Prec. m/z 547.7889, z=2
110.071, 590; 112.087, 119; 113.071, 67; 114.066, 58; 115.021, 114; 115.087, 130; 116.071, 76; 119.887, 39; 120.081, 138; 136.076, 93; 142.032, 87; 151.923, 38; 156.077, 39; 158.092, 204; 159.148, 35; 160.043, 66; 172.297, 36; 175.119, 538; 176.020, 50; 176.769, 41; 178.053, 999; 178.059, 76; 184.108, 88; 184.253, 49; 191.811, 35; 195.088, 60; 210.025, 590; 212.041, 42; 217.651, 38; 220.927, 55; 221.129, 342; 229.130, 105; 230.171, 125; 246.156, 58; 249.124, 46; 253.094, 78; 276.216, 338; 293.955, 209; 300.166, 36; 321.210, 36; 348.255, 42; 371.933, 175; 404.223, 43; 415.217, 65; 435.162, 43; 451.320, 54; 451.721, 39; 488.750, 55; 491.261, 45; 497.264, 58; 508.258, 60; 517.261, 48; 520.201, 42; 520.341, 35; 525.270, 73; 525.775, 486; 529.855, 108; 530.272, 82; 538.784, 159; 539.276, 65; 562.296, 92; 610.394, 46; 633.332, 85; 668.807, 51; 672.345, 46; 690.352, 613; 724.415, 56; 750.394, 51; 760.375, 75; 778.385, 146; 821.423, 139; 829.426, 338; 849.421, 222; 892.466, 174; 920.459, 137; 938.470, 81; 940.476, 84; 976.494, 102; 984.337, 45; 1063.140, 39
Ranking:
1) TFRGAASSAAR (99%)
Modified residues: none
Calculated mass: 1093.5629 Da
Matched intensity: 41%
Cleavages seen: 10 of 10
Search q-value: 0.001
Protein: Secretory carrier-associated membrane protein 2 (Scamp2, Q9ERN0)
Order not shown by the fragments: none
Annotation: [(175.119, "y1"), (246.156, "y2"), (404.223, "y4"), (491.261, "y5"), (562.296, "y6"), (633.332, "y7"), (690.352, "y8"), (497.264, "y10^2"), (249.124, "b2"), (778.385, "b8"), (849.421, "b9"), (920.459, "b10"), (158.092, "y1-NH3"), (229.130, "y2-NH3"), (300.166, "y3-NH3"), (672.345, "y8-H2O"), (829.426, "y9-NH3"), (415.217, "y9-NH3^2"), (976.494, "y10-NH3"), (488.750, "y10-NH3^2"), (760.375, "b8-H2O"), (221.129, "a2"), (750.394, "a8"), (821.423, "a9"), (892.466, "a10"), (538.784, "p-H2O^2"), (539.276, "p-NH3^2"), (112.087, "imm(R-NH3)"), (120.081, "imm(F)")]

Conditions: Species in the dataset: Acyrthosiphon pisum and Mus musculus. Conditions of this sample: material: tissue membrane protein fraction (pooled TMT mix of six tissues); tmt channels: kidney, heart, brain, liver, brown adipose tissue, white adipose tissue (2 replicates each), tissue mixture; extract: SDC-ACE enriched de-palmitoylated peptides; method: TMTpro labelling, high pH RP fractionation, Orbitrap Exploris 480, HCD; fraction: high pH fraction 04. Digestion of the proteins employed trypsin. Ion dissociation was performed by HCD.